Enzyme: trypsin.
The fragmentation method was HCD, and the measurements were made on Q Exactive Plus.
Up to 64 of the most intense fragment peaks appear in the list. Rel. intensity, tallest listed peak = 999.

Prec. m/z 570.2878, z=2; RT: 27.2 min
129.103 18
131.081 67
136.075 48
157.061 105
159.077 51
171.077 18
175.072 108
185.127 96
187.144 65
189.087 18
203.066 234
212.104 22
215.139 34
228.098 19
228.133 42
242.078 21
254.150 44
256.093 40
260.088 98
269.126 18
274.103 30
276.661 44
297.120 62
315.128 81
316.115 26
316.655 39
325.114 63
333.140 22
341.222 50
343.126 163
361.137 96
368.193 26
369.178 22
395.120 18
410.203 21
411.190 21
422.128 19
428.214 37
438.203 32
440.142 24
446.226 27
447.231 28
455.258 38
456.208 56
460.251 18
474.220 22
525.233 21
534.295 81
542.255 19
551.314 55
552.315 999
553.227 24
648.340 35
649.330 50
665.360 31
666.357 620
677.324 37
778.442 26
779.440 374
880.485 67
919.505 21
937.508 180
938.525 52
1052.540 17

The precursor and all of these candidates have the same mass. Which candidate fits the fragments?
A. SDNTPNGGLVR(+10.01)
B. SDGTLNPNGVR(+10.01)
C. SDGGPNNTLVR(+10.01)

Candidate B: SDGTLNPNGVR(+10.01).

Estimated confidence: secure
Ions assigned: 131.081 (internal GT-CO), 159.077 (internal GT), 175.072 (a2), 185.127 (y1), 187.144 (internal TL-CO), 203.066 (b2), 212.104 (internal NP), 215.139 (internal TL), 228.133 (internal LN), 242.078 (b3-H2O), 256.093 (internal DGT-H2O), 260.088 (b3), 269.126 (internal PNG), 274.103 (internal DGT), 276.661 (y5++), 333.140 (a4), 341.222 (y3), 343.126 (b4-H2O), 361.137 (b4), 368.193 (internal PNGV), 446.226 (a5), 455.258 (y4), 456.208 (b5-H2O), 460.251 (y9-H2O++), 474.220 (b5), 552.315 (y5), 649.330 (y6-NH3), 666.357 (y6), 779.440 (y7), 880.485 (y8), 919.505 (y9-H2O), 937.508 (y9), 1052.540 (y10)